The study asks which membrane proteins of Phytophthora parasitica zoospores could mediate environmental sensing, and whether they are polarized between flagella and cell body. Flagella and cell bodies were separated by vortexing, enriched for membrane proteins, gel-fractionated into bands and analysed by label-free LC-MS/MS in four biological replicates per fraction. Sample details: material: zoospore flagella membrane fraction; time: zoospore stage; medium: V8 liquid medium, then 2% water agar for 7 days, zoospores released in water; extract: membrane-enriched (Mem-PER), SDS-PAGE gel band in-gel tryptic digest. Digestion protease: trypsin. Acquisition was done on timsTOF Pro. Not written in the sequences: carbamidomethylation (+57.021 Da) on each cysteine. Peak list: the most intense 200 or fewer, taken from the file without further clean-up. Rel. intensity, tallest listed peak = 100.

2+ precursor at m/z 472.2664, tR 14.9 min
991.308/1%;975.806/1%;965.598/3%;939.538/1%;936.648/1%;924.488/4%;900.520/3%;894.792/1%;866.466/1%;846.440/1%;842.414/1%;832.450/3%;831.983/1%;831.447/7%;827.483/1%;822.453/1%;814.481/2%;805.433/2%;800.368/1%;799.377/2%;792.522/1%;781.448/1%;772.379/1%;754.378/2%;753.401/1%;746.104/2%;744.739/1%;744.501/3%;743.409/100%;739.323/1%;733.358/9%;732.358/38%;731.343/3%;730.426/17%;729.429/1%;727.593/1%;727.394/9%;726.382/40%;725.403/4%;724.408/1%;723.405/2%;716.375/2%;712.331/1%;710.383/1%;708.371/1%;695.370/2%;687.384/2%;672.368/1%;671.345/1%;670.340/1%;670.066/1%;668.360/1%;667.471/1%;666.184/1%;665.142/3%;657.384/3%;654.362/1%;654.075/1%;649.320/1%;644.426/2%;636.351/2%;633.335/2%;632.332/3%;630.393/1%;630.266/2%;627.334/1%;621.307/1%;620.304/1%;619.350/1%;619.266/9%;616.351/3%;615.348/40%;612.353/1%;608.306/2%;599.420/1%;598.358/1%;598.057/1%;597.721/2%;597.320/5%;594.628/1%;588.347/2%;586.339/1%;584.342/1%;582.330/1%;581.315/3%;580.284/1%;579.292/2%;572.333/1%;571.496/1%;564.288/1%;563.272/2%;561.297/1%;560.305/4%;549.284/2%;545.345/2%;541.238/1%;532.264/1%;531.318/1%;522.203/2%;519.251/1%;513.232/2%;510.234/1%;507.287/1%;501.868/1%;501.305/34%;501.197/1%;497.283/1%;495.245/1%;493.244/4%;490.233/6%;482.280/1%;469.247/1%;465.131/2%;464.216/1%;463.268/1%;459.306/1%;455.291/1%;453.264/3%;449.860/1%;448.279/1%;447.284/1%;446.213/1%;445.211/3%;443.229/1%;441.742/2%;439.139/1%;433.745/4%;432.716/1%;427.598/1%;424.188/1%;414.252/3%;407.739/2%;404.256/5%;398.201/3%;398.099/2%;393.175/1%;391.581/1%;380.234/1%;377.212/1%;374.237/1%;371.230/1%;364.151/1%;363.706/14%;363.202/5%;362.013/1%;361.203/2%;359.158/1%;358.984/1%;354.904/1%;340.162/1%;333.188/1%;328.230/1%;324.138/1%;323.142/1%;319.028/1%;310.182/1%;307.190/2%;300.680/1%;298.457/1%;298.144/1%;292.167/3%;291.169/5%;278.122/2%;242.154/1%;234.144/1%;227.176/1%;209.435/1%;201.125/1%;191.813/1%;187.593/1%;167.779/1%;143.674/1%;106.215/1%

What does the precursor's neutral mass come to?
942.518 Da, found by subtracting 1.00728 from the m/z and multiplying the difference by 2.

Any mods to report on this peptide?
None.

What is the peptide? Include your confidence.
SLQNPLGSK
Chance of being right: 0.99

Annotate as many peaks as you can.
743.409	y7
615.348	y6
726.382	y7-NH3
501.305	y5
404.256	y4
291.169	y3
363.202	y7-H2O 2+
725.403	y7-H2O
616.351	y6 13C
710.383	b7
443.229	b4
234.144	y2
340.162	int(QNP)
242.154	y5-H2O 2+
463.268	parent-H2O 2+
201.125	b2

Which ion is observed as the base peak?
The ion y7 gives the peak at m/z 743.409; it corresponds to the last 7 residues (QNPLGSK), charge 1+.